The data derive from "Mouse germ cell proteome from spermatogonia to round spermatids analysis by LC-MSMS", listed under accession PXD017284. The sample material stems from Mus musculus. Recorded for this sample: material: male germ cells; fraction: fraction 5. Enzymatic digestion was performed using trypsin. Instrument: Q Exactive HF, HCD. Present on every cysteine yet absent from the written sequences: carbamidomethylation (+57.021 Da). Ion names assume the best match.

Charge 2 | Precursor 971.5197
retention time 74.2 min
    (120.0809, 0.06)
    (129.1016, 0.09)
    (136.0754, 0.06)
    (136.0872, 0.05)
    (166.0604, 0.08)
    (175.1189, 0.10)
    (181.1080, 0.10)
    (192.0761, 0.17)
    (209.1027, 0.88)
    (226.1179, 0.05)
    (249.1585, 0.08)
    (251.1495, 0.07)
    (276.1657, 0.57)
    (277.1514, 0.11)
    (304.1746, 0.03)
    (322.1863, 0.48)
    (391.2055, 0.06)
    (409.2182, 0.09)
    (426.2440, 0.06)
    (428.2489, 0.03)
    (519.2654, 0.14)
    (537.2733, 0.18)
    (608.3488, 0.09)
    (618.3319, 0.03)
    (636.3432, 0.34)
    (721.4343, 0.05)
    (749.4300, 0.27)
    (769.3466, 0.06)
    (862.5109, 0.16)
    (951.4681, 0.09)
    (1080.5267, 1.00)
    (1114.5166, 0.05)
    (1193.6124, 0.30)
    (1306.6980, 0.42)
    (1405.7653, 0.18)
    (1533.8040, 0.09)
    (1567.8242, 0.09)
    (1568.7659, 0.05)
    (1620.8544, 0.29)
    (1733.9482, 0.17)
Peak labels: 175.1189 is y1 +R, 276.1657 is y2 +T, 769.3466 is y7, 1080.5267 is y10 +PTL, 1193.6124 is y11 +L, 1306.6980 is y12 +L, 1405.7653 is y13 +V, 1620.8544 is y15 +SQ, 1733.9482 is y16 +L, 209.1027 is b2 +AH, 322.1863 is b3 +L, 409.2182 is b4 +S, 537.2733 is b5 +Q, 636.3432 is b6 +V, 749.4300 is b7 +L, 862.5109 is b8 +L, 304.1746 is b3-H2O, 391.2055 is b4-H2O, 519.2654 is b5-H2O, 618.3319 is b6-H2O, 181.1080 is a2, 608.3488 is a6, 721.4343 is a7, 251.1495 is internal HL, 428.2489 is internal LSQV, 120.0809 is immonium F
Peptide call: AHLSQVLLPTLGFSSDTR
Conf.: 0.99
Modified residues: none
Formula: C86H140N24O27
Theoretical neutral mass: 1941.0320 Da
Backbone bonds with an ion: 10 of 17
Species: Mus musculus